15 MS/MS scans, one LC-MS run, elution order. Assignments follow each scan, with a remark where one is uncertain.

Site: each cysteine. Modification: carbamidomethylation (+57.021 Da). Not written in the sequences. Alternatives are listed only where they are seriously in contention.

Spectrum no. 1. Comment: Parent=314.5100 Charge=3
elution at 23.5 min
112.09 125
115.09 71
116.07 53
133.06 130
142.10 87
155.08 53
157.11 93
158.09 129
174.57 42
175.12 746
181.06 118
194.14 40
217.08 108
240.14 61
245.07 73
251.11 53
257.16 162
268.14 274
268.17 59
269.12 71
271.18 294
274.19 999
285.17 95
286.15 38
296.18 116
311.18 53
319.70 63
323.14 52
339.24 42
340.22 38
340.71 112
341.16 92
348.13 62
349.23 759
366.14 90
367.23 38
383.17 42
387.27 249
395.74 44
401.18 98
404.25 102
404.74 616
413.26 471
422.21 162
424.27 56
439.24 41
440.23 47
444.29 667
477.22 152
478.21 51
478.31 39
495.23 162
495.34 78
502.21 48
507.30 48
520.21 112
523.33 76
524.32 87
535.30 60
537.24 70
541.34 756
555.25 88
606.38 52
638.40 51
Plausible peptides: {"DQ[Deamidated]RPGLVR": 0.98}
Precursor mass error: -0.9 ppm | Protein's organism: Homo sapiens
Assignments: 274.19 (y2), 349.23 (y6++), 541.34 (y5), 175.12 (y1), 444.29 (y4), 271.18 (y5++), 387.27 (y3), 257.16 (y2-NH3), 158.09 (y1-NH3), 112.09 (imm. R-NH3), 340.71 (y6-NH3++), 217.08 (a2), 401.18 (b3), 157.11 (y1-H2O), 555.25 (b5), 524.32 (y5-NH3), 269.12 (b5-H2O++), 537.24 (b5-H2O), 268.17 (internal PGL), 424.27 (internal RPGL), 311.18 (internal RPG), 155.08 (internal PG), 440.23 (internal Q[Deamidated]RPG), 383.17 (b3-H2O), 194.14 (y3++), 367.23 (internal PGLV)

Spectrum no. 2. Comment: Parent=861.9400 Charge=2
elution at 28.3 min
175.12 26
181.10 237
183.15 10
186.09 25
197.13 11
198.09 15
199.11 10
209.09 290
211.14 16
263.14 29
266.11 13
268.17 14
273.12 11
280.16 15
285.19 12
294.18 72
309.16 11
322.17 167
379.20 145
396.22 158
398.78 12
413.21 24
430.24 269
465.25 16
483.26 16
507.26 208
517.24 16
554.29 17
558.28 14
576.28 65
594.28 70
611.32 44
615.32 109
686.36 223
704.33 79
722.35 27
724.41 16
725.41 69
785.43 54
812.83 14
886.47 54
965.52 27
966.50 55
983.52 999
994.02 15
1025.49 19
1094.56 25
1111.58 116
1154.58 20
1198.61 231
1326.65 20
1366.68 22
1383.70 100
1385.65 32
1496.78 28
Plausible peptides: {"[Acetyl]-SPLGQSQPTVAGQPSAR": 0.99}
Precursor mass error: -2.4 ppm | Protein's organism: Homo sapiens
Assignments: 983.52 (y10), 209.09 (b2-H2O), 430.24 (y4), 1198.61 (y12), 686.36 (y7), 507.26 (b5-H2O), 322.17 (b3-H2O), 396.22 (internal PLGQ), 379.20 (b4-H2O), 1111.58 (y11), 615.32 (y6), 1383.70 (y14), 594.28 (b6-H2O), 966.50 (y10-NH3), 785.43 (y8), 886.47 (y9), 611.32 (internal PLGQSQ), 1496.78 (y15), 722.35 (b7-H2O), 965.52 (y10-H2O), 175.12 (y1), 186.09 (internal GQ), 1094.56 (y11-NH3), 413.21 (y4-NH3), 1366.68 (y14-NH3), 554.29 (internal PTVAGQ), 211.14 (internal PL), 483.26 (y10-H2O++), 268.17 (internal PLG), 183.15 (internal PL-CO), 199.11 (a2)

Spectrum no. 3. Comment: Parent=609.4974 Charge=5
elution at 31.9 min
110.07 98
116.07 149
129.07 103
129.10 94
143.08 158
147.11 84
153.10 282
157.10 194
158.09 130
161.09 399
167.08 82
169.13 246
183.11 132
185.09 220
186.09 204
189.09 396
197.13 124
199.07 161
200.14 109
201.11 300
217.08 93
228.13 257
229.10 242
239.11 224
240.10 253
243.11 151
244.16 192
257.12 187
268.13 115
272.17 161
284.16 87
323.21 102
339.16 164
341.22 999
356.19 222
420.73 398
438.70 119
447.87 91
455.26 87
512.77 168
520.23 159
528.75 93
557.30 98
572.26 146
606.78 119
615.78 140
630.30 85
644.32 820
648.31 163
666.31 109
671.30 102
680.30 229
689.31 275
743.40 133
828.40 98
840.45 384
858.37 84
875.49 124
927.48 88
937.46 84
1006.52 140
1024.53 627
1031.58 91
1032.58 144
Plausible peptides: {"TSPMPGHPTASPTSSEVQQVPSPVSSEPPK": 0.90}
Precursor mass error: -3.2 ppm | Protein's organism: Homo sapiens
Assignments: 341.22 (y3), 644.32 (y6), 1024.53 (y10), 161.09 (a2), 420.73 (y8++), 189.09 (b2), 840.45 (y8), 201.11 (internal PM-CO), 228.13 (internal VQ), 169.13 (internal VP-CO), 229.10 (internal PM), 356.19 (internal VQQ), 185.09 (internal SP), 157.10 (internal SP-CO), 244.16 (y2), 257.12 (internal QQ), 512.77 (y10++), 199.07 (internal SE-H2O), 520.23 (internal PMPGH), 572.26 (b12-H2O++), 1006.52 (y10-H2O), 743.40 (y7), 197.13 (internal VP), 268.13 (b3-H2O), 200.14 (internal VQ-CO), 666.31 (b14-H2O++), 323.21 (y3-H2O), 110.07 (imm. H), 129.10 (y1-H2O), 217.08 (internal SE), 927.48 (y9), 455.26 (internal VQQV), 284.16 (internal VPS), 147.11 (y1), 167.08 (internal SP-H2O)

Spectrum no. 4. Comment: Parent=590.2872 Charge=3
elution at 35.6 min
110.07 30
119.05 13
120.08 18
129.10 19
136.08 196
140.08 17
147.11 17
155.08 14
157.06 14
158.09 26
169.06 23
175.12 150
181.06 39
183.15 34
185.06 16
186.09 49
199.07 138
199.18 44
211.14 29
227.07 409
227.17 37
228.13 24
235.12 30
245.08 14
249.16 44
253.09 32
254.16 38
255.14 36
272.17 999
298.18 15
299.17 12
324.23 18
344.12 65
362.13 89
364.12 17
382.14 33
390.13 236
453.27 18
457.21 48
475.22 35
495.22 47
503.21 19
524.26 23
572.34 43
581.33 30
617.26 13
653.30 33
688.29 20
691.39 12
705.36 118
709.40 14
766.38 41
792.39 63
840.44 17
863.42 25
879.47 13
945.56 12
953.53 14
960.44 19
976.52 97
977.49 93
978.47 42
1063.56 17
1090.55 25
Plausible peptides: {"[Acetyl]-SDYINASPIIEHDPR": 0.99}
Precursor mass error: -1.7 ppm | Protein's organism: Homo sapiens
Assignments: 272.17 (y2), 227.07 (b2-H2O), 390.13 (b3-H2O), 136.08 (imm. Y), 175.12 (y1), 705.36 (internal PIIEHD), 976.52 (y8), 186.09 (internal NA), 495.22 (internal IEHD), 199.18 (internal II-CO), 766.38 (y6), 254.16 (y2-H2O), 227.17 (internal II), 255.14 (y2-NH3), 183.15 (internal PI-CO), 382.14 (internal EHD), 653.30 (y5), 253.09 (internal HD), 110.07 (imm. H), 211.14 (internal PI), 158.09 (y1-NH3), 228.13 (internal IN), 524.26 (y4), 688.29 (b6-H2O), 503.21 (b4-H2O), 453.27 (internal PIIE), 324.23 (internal PII), 1063.56 (y9), 364.12 (internal EHD-H2O), 298.18 (internal SPI), 245.08 (b2), 879.47 (y7), 617.26 (b5-H2O), 299.17 (internal INA)

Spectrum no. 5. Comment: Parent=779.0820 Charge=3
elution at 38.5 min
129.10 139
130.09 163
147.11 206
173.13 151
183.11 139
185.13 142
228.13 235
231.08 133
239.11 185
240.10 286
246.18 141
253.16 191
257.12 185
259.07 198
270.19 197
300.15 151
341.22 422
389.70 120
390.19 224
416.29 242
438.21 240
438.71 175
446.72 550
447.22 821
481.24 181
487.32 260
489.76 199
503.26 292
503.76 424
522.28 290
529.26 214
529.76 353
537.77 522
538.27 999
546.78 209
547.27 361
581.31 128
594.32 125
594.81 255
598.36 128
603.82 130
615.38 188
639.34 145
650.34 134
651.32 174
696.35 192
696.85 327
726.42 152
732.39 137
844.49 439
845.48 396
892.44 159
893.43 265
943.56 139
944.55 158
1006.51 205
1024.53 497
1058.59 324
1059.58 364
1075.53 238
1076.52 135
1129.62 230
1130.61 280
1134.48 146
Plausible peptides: {"IRHN[Deamidated]EQNLSLADVTQQAGLVK": 0.90}
Precursor mass error: -2.1 ppm | Protein's organism: Homo sapiens
Assignments: 538.27 (b9-H2O++), 447.22 (b7++), 1024.53 (y19-H2O++), 844.49 (y8), 503.76 (b8++), 341.22 (internal AGLV), 547.27 (b9++), 696.85 (b12++), 1058.59 (y10), 522.28 (b4), 893.43 (b7), 487.32 (y5), 594.81 (b10-H2O++), 416.29 (y4), 438.21 (b7-H2O++), 1075.53 (b9-H2O), 228.13 (internal NL), 1129.62 (y11), 390.19 (b6++), 147.11 (y1), 1006.51 (b8), 270.19 (b2), 253.16 (b2-NH3), 615.38 (y6), 257.12 (internal QQ), 438.71 (b7-NH3++), 651.32 (b5), 130.09 (y1-NH3), 726.42 (y7-NH3), 300.15 (internal LAD), 639.34 (b11++), 185.13 (internal LA), 246.18 (y2), 129.10 (y1-H2O), 943.56 (y9), 1076.52 (b9-NH3), 603.82 (b10++), 598.36 (y6-NH3)

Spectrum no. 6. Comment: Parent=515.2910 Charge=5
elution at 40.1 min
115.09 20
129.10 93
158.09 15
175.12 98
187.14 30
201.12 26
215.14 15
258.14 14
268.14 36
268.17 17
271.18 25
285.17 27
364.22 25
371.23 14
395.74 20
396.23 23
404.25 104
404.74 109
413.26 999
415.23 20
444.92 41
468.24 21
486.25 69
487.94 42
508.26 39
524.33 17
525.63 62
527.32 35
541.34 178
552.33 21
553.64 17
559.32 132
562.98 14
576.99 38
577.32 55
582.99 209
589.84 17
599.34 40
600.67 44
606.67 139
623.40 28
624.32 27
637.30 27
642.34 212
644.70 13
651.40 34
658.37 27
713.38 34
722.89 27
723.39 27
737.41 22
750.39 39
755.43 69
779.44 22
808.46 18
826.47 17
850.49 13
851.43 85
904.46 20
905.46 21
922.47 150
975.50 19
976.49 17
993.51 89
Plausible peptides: {"GVKEIDIAATLEHVRDQRPGLVR": 0.99}
Precursor mass error: -2.3 ppm | Protein's organism: Homo sapiens
Assignments: 413.26 (y7++), 642.34 (b6), 582.99 (y15+++), 541.34 (y5), 606.67 (y16+++), 559.32 (y14+++), 404.74 (y7-NH3++), 175.12 (y1), 129.10 (a2), 755.43 (b7), 486.25 (internal KEID), 525.63 (y13+++), 487.94 (y12+++), 444.92 (y11+++), 508.26 (internal HVRD), 527.32 (b5), 187.14 (internal TL-CO), 723.39 (y12-NH3++ isotope), 722.89 (y12-NH3++), 658.37 (y11-NH3++), 285.17 (internal QR), 271.18 (y5++), 396.23 (b4-H2O), 737.41 (b7-H2O), 808.46 (b8-H2O), 589.84 (y10-NH3++), 268.17 (b3-NH3), 826.47 (b8), 158.09 (y1-NH3), 215.14 (internal TL), 371.23 (internal KEI), 258.14 (internal KE)

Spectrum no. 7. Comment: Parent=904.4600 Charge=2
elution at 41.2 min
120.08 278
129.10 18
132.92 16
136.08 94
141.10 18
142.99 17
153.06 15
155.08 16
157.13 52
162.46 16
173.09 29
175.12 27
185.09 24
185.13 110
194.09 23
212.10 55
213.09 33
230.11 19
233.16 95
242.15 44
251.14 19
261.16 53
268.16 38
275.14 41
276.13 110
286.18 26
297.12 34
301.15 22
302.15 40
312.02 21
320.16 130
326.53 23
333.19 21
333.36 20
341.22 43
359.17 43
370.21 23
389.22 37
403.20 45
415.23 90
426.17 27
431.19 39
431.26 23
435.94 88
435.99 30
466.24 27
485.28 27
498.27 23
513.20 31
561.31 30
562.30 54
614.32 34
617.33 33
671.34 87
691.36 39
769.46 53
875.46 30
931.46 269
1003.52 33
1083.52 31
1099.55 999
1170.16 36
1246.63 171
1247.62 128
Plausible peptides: {"LFQTAFPAPYGPSPASR isolated at M+1": 0.90}
Protein's organism: Homo sapiens
Assignments: 1099.55 (y11), 120.08 (imm. F), 931.46 (y9), 1246.63 (y12), 320.16 (internal TAF), 276.13 (internal FQ), 233.16 (a2), 136.08 (imm. Y), 671.34 (y7), 212.10 (internal QT-H2O), 261.16 (b2), 302.15 (internal TAF-H2O), 691.36 (b6-NH3), 389.22 (b3), 614.32 (y6), 561.31 (b5), 173.09 (internal TA), 175.12 (y1), 466.24 (y9++), 185.09 (internal PS), 301.15 (internal QTA), 333.19 (y3), 230.11 (internal QT), 155.08 (internal GP)

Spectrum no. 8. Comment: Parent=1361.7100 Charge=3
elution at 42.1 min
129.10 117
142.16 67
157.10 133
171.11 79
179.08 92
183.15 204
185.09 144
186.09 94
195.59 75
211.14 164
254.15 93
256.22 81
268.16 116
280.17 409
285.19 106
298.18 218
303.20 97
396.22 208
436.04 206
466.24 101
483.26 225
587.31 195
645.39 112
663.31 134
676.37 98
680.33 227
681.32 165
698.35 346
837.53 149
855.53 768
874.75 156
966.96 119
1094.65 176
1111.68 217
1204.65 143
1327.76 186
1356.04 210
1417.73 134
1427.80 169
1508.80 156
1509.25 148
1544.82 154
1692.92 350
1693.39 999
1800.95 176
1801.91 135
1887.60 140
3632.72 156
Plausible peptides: {"SPLGQSQPTVAGQ[Deamidated]PSARPAAEEYGYIVTDQKPLSLAAGVK": 0.75, "SPLGQSQPTVAGQPSARPAAEEYGYIVTDQKPLSLAAGVK isolated at M+1": 0.15}
Deamidation and a 13C precursor both add about 1 Da.
Protein's organism: Homo sapiens
Assignments (best match): 1693.39 (y33++), 855.53 (y9), 280.17 (b3-H2O), 698.35 (b7), 680.33 (b7-H2O), 483.26 (b5), 298.18 (b3), 1111.68 (y11), 1356.04 (p-NH3+++), 396.22 (internal PLGQ), 183.15 (internal PL-CO), 1327.76 (y13), 1800.95 (y35++), 1094.65 (y11-NH3), 681.32 (b7-NH3), 211.14 (internal PL), 1544.82 (y30++), 1509.25 (y29++), 185.09 (b2), 157.10 (a2), 129.10 (y1-H2O), 268.16 (internal PLG), 645.39 (y7), 285.19 (y3-H2O), 466.24 (b5-NH3), 303.20 (y3), 186.09 (internal GQ), 171.11 (internal LG)

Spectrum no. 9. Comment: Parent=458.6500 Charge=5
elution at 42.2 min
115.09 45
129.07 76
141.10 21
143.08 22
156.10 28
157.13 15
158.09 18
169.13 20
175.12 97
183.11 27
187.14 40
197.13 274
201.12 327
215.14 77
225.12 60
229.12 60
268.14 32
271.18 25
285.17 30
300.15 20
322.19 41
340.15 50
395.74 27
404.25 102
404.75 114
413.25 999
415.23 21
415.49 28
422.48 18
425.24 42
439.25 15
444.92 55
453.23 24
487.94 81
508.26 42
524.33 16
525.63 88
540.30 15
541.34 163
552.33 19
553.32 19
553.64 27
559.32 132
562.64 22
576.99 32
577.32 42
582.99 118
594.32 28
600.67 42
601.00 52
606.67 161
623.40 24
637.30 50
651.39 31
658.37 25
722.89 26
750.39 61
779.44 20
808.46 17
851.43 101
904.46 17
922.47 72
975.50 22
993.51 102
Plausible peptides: {"EIDIAATLEHVRDQ[Deamidated]RPGLVR": 0.40, "EIDIAATLEHVRDQRPGLVR isolated at M+1": 0.15}
Deamidation and a 13C precursor both add about 1 Da.
Assignments (best match): 541.34 (y5), 175.12 (y1), 215.14 (a2), 225.12 (b2-H2O), 340.15 (b3-H2O), 722.89 (y12-H2O++), 658.37 (y11-H2O++), 271.18 (y5++), 453.23 (b4-H2O), 779.44 (y13-H2O++), 158.09 (y1-NH3), 540.30 (y9-H2O++)

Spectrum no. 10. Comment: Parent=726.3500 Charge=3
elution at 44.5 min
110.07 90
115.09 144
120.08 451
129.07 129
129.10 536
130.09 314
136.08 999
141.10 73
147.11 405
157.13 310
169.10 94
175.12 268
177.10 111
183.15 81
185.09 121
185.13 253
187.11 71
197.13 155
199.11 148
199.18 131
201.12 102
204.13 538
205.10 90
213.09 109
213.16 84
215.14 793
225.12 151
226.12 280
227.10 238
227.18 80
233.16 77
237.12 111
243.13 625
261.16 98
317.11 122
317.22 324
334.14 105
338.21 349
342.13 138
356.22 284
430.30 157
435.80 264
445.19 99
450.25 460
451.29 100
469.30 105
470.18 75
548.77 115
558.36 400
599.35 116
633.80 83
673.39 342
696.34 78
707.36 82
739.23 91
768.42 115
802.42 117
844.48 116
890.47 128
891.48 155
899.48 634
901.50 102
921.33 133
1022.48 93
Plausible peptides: {"EIILVDDYSN[Deamidated]DPEDGALLGK": 0.95}
Precursor mass error: -6.5 ppm | Protein's organism: Homo sapiens
Assignments: 136.08 (imm. Y), 215.14 (a2), 899.48 (y9), 243.13 (b2), 204.13 (y2), 129.10 (y1-H2O), 450.25 (y9++), 147.11 (y1), 558.36 (y6), 338.21 (b3-H2O), 673.39 (y7), 317.22 (y3), 130.09 (y1-NH3), 157.13 (internal AL-CO), 356.22 (b3), 185.13 (internal AL), 227.10 (internal PE), 430.30 (y4), 225.12 (b2-H2O), 199.11 (internal PE-CO), 342.13 (internal DPE), 199.18 (internal II-CO), 129.07 (internal GA), 185.09 (internal DP-CO), 802.42 (y8), 213.09 (internal DP), 469.30 (b4), 451.29 (b4-H2O), 213.16 (internal LV), 227.18 (internal II), 187.11 (y2-NH3)

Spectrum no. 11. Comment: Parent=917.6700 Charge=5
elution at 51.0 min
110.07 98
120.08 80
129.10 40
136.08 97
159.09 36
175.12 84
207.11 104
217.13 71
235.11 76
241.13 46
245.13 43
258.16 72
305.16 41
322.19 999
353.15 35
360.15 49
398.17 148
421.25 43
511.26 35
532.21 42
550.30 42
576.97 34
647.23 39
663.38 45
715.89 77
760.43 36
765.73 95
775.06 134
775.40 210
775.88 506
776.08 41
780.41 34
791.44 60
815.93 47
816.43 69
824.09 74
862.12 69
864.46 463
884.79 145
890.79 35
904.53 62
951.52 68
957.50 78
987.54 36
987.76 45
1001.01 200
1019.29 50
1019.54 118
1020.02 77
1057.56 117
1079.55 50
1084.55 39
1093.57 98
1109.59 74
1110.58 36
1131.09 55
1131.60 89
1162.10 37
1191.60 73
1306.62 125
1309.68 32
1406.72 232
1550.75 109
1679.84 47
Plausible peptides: {"SFYLKNVQTQETRTLTQFHFLSWPAEGTPASTRPLLDFR isolated at M+1": 0.75}
Assignments: 322.19 (y2), 864.46 (y16++), 775.40 (b19+++ isotope), 1001.01 (y18++), 398.17 (b3), 775.06 (b19+++), 1057.56 (y19++), 207.11 (a2), 1093.57 (b18++), 110.07 (imm. H), 136.08 (imm. Y), 1131.60 (y20++ isotope), 175.12 (y1), 120.08 (imm. F), 957.50 (y17++), 1020.02 (b17++), 715.89 (y13++), 235.11 (b2), 824.09 (b20+++), 816.43 (y15++ isotope), 1131.09 (y20++), 815.93 (y15++), 1679.84 (b14-NH3), 663.38 (y5), 550.30 (y4), 305.16 (y2-NH3), 1084.55 (b18-H2O++), 1162.10 (b19++), 760.43 (y6), 159.09 (imm. W), 511.26 (b4), 890.79 (b22+++), 780.41 (y14++)

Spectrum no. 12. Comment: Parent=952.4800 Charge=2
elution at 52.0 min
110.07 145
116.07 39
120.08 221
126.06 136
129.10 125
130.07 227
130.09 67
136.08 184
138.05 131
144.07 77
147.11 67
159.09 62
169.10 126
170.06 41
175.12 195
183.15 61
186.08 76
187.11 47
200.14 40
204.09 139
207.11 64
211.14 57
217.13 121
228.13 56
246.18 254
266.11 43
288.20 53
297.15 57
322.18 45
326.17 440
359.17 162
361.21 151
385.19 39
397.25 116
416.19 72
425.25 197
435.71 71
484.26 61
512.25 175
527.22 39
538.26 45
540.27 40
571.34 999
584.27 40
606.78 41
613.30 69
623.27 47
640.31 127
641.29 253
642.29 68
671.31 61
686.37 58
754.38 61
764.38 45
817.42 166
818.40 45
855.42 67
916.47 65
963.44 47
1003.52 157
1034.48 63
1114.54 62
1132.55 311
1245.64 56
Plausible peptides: {"LEGPFNIESVMDPIDVK isolated at M+1": 0.90}
Assignments: 571.34 (y5), 326.17 (internal DPI), 1132.55 (y10), 246.18 (y2), 641.29 (b6-NH3), 120.08 (imm. F), 359.17 (internal PFN), 1003.52 (y9), 361.21 (y3), 640.31 (b6-H2O), 169.10 (internal SV-H2O), 129.10 (y1-H2O), 416.19 (internal GPFN), 130.09 (y1-NH3), 147.11 (y1), 916.47 (y8), 1114.54 (y10-H2O), 183.15 (internal PI-CO), 754.38 (b7-NH3), 686.37 (y6), 211.14 (internal PI), 228.13 (internal NI), 1245.64 (y11), 187.11 (internal SV), 200.14 (internal NI-CO)

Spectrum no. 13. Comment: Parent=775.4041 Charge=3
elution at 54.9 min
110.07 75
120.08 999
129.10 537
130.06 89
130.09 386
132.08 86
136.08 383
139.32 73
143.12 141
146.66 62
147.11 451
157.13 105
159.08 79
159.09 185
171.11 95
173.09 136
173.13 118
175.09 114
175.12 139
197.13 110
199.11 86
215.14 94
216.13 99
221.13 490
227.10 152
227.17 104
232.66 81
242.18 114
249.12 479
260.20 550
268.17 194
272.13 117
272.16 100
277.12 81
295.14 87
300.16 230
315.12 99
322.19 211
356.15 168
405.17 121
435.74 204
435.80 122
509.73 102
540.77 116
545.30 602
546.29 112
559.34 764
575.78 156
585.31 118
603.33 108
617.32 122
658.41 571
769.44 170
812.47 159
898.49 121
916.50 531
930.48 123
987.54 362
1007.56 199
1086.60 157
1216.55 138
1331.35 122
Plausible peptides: {"SKDQFEFALTAVAEEVN[Deamidated]AILK": 0.90}
Precursor mass error: -1.8 ppm | Protein's organism: Homo sapiens
Assignments: 120.08 (imm. F), 559.34 (y5), 658.41 (y6), 260.20 (y2), 129.10 (y1-H2O), 916.50 (y8), 249.12 (internal FE-CO), 147.11 (y1), 130.09 (y1-NH3), 987.54 (y9), 300.16 (internal VAE), 769.44 (y7-H2O), 1086.60 (y10), 575.78 (b10-NH3++), 143.12 (internal AV-CO), 173.09 (internal TA), 405.17 (internal QFE), 898.49 (y8-H2O), 242.18 (y2-H2O), 197.13 (internal LT-H2O), 227.17 (internal IL), 272.16 (internal TAV), 216.13 (b2), 171.11 (internal AV), 215.14 (internal LT), 295.14 (b5-NH3++), 199.11 (b2-NH3), 277.12 (internal FE)

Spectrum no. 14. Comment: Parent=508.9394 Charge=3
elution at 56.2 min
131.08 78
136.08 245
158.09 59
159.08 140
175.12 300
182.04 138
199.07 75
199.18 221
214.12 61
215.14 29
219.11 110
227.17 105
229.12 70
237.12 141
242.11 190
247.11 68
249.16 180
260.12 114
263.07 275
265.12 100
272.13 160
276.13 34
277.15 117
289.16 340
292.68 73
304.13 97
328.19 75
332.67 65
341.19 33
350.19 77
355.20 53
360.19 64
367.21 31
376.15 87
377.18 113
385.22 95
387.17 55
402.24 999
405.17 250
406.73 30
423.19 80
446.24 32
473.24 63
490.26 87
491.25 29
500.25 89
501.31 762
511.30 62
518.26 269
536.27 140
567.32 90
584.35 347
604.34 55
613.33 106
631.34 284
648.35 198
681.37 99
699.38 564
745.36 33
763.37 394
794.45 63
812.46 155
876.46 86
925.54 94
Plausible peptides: {"TGTYILIDM[Oxidation]VLNR": 0.99}
Precursor mass error: -3.5 ppm | Protein's organism: Homo sapiens
Assignments: 402.24 (y3), 501.31 (y4), 699.38 (y6-CH4SO), 763.37 (y6), 584.35 (y5-CH4SO), 289.16 (y2), 175.12 (y1), 631.34 (b6-H2O), 263.07 (internal DM[Oxidation]), 518.26 (b5-H2O), 405.17 (b4-H2O), 136.08 (imm. Y), 199.18 (internal IL-CO), 648.35 (y5), 242.11 (b3-H2O), 249.16 (internal YI-CO), 272.13 (y2-NH3), 812.46 (y7-CH4SO), 237.12 (internal TY-CO), 159.08 (b2), 536.27 (b5), 277.15 (internal YI), 260.12 (b3), 227.17 (internal IL), 265.12 (internal TY), 385.22 (y3-NH3), 925.54 (y8-CH4SO), 376.15 (internal IDM[Oxidation]), 876.46 (y7), 423.19 (b4), 131.08 (a2), 229.12 (internal ID), 247.11 (internal TY-H2O), 158.09 (y1-NH3), 745.36 (y6-H2O)

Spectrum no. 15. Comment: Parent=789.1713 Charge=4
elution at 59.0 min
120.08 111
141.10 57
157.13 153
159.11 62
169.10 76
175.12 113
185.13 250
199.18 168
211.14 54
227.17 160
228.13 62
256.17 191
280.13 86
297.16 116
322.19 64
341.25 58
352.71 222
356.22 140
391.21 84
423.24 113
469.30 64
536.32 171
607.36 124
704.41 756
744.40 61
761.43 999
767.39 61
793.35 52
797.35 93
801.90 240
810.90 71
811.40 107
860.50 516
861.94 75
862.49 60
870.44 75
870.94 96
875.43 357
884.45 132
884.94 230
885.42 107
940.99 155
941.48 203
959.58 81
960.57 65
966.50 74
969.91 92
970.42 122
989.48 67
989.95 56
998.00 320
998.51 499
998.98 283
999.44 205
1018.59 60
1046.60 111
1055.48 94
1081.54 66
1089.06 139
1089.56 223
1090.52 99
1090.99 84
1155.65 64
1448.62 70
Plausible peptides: {"LLEILAEHVHM[Oxidation]SSGSFINISVVGPALTFR": 0.99}
Precursor mass error: -4.2 ppm | Protein's organism: Homo sapiens
Assignments: 761.43 (y7), 704.41 (y6), 860.50 (y8), 998.51 (b18++ isotope), 875.43 (b16-H2O++), 998.00 (b18++), 185.13 (internal LA), 801.90 (b15-H2O++), 1089.56 (b20-H2O++ isotope), 352.71 (y6++), 941.48 (b17++ isotope), 256.17 (internal VVG), 536.32 (y4), 199.18 (a2), 227.17 (b2), 940.99 (b17++), 157.13 (internal LA-CO), 356.22 (b3), 1089.06 (b20-H2O++), 884.45 (b16++), 607.36 (y5), 423.24 (y3), 175.12 (y1), 120.08 (imm. F), 1046.60 (y10), 811.40 (b15++ isotope), 959.58 (y9), 169.10 (internal PA), 810.90 (b15++), 989.48 (b18-NH3++), 469.30 (b4), 322.19 (y2), 1155.65 (b10), 228.13 (internal IN), 767.39 (b14++), 744.40 (y7-NH3), 1018.59 (b9), 141.10 (internal PA-CO)

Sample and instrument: The sample originates from Homo sapiens. The proteins underwent trypsin digestion. Ions fragmented via HCD.